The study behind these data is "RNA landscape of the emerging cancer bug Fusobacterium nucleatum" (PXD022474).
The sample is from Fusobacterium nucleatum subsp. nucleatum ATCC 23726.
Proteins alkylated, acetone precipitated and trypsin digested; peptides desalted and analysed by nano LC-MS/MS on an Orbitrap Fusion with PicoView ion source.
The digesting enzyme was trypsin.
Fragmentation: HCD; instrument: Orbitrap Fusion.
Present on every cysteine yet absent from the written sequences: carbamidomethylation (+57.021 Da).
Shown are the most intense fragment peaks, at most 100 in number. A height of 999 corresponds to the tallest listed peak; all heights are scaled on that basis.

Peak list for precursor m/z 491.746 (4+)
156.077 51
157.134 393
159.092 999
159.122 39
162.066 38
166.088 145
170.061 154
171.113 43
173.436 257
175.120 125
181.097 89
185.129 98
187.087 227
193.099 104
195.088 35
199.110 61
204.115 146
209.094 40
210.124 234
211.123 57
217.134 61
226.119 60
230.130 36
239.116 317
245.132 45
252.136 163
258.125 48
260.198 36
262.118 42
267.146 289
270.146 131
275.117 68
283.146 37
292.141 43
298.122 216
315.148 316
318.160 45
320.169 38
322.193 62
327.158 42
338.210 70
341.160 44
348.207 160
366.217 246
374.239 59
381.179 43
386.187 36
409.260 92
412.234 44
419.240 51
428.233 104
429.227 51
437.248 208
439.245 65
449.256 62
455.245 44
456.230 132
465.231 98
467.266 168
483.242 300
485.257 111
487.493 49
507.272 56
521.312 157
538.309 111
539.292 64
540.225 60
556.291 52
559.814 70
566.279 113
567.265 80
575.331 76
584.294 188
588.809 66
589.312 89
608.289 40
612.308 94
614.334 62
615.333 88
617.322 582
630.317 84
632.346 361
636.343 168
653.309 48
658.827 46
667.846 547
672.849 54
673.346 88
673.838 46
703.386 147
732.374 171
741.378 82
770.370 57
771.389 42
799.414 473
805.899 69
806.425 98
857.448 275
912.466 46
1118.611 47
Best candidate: HTPFFTGYRPQFYFR
Reliability: confident, 99%
Modifications: none | Monoisotopic mass: 1962.9529 Da | Share of listed intensity explained: 27% | Protein match: Elongation factor Tu (tuf, Q8R603) | Position in protein: 320-334 | Species: Fusobacterium nucleatum | Order not shown by the fragments: H1-T2, P3-F4, P10-F12
Fragment annotation: 617.32 -> y9++, 667.85 -> y10++, 239.12 -> b2+, 483.24 -> b4+, 857.45 -> y6+, 732.37 -> y11-H2O++, 175.12 -> y1+, 485.26 -> y3+, 465.23 -> b4-H2O+, 612.31 -> b5-H2O+, 589.31 -> y8++ iso1, 630.32 -> b5+, 741.38 -> y11++, 805.90 -> y12-H2O++, 588.81 -> y8++, 322.19 -> y2+, 770.37 -> b7-H2O+, 211.12 -> a2+, 507.27 -> y7++, 429.23 -> y6++, 487.49 -> p-NH3++++, 658.83 -> y10-H2O++, 318.16 -> b3-H2O+, 455.25 -> a4+